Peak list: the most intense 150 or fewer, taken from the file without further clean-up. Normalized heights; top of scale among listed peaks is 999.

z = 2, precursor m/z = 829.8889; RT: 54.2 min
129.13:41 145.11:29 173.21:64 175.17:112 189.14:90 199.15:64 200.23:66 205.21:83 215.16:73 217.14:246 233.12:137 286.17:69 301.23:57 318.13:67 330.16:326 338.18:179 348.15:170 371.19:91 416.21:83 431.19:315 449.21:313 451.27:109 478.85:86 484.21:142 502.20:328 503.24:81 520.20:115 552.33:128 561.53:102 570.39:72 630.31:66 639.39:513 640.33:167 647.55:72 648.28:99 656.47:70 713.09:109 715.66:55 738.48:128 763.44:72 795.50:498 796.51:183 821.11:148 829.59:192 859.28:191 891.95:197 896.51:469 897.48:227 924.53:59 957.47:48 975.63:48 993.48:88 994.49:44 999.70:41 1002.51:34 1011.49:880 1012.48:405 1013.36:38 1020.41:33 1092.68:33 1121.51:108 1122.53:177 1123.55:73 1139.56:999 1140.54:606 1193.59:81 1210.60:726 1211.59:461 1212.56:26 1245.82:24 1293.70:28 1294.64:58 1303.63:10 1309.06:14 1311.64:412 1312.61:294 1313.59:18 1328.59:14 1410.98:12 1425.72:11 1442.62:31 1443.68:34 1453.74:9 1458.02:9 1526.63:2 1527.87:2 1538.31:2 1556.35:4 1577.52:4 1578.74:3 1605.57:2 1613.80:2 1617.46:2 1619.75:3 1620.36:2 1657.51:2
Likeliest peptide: DTMTAQN(+0.98)TGVSTLYR (prob. 0.99)
Modifications: deamidation on N7
Chemical formula: C68H111N19O27S
Monoisotopic mass: 1657.7618 Da
Error: +0.9 ppm
Intensity explained: 82%
Bonds covered: 13 of 14
Source protein: Catenin delta-2 (Ctnnd2, O35927)
Position in protein: 1133-1147
Protein's organism: Mus musculus
Order not fixed by the main ion series: D1-T2
Annotation: y10 (1139.56) | y9 (1011.49) | y11 (1210.60) | y10 isotope (1140.54) | y5 (639.39) | y7 (795.50) | y8 (896.51) | y11 isotope (1211.59) | y12 (1311.64) | y9 isotope (1012.48) | b5-H2O (502.20) | b3-H2O (330.16) | b4-H2O (431.19) | b4 (449.21) | y12 isotope (1312.61) | b2 (217.14) | y8 isotope (897.48) | y7 isotope (796.51) | y2 (338.18) | y10-NH3 (1122.53) | b3 (348.15) | y5 isotope (640.33) | precursor-H2O^2+ (821.11) | y6 (738.48) | y4 (552.33) | b5 (520.20) | y1 (175.17) | y3 (451.27) | y13-H2O^2+ (713.09) | y10-H2O (1121.51) | y10-H2O^2+ (561.53) | b6 (648.28) | a2 (189.14) | y9-H2O (993.48) | b5-H2O isotope (503.24) | y11-NH3 (1193.59) | y10-NH3 isotope (1123.55) | y10^2+ (570.39) | y12^2+ (656.47) | b6-H2O (630.31) | b2-H2O (199.15) | y12-NH3 (1294.64) | y13 isotope (1443.68) | b10-H2O (1002.51) | b10 (1020.41) | y13 (1442.62) | b13-H2O (1303.63)

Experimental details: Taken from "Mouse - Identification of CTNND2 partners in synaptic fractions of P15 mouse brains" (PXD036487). The sample analysed here came from Mus musculus. Brain subcellular fractionation gave CHAPS-solubilised synaptic membranes; co-IP used anti-CTNND2 or IgG cross-linked to protein G magnetic beads; on-bead trypsin/LysC digestion; C18 StageTip desalting; LC-MS/MS on an Orbitrap Fusion. Sample details: strain: Swiss; material: brain synaptic membrane fraction; time: postnatal day 15. The protease used was trypsin. These are HCD spectra acquired on Orbitrap Fusion. MS2 resolution: low (0.5 m/z tolerance).